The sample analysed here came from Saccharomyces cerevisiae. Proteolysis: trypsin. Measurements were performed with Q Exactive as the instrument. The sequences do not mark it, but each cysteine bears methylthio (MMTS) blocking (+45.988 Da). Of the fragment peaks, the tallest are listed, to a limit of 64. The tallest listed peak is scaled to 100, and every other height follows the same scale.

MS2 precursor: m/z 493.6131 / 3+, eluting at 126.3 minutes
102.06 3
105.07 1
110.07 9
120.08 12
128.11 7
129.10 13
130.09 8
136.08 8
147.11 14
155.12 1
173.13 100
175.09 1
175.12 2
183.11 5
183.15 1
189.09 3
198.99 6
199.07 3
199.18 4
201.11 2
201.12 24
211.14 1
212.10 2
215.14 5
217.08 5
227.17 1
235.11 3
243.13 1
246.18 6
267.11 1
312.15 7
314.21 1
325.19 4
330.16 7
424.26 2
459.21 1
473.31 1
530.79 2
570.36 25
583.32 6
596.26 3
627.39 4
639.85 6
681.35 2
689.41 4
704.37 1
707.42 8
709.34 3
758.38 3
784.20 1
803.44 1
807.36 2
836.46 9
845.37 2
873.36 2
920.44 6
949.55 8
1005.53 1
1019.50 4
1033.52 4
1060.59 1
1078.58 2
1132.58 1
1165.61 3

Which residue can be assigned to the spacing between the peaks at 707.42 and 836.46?
The residue mass of glutamate (E) is 129.04, which matches the gap of 129.04.

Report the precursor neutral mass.
That works out to 1477.817 Da: (m/z − 1.00728) × 3.

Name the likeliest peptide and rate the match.
SILSEIEHPNIVK 99%

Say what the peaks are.
Imm-E 102.06 | Imm-H 110.07 | y1-H2O 129.10 | y1-NH3 130.09 | y1 147.11 | a2 173.13 | b2-H2O 183.11 | int SE-CO 189.09 | int SE-H2O 199.07 | int IL-CO 199.18 | b2 201.12 | int PN 212.10 | int EI-CO 215.14 | int SE 217.08 | int IL 227.17 | int EI 243.13 | y2 246.18 | int EH 267.11 | int LSE-H2O 312.15 | b3 314.21 | int PNI 325.19 | int LSE 330.16 | int PNIV 424.26 | int SEIE 459.21 | y4 473.31 | y9-H2O++ 530.79 | y5 570.36 | y10++ 583.32 | y11++ 639.85 | y6 707.42 | y7 836.46 | y8 949.55 | y9 1078.58 | y10 1165.61

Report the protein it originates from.
Serine/threonine-protein kinase YPK3 (YPK3, P38070), residues 204 to 216.

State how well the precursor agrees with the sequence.
Referenced to the computed m/z of 493.6120, the error is +2.3 ppm.

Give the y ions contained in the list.
y1, y2, y4, y5, y6, y7, y8, y9, y10 and y11.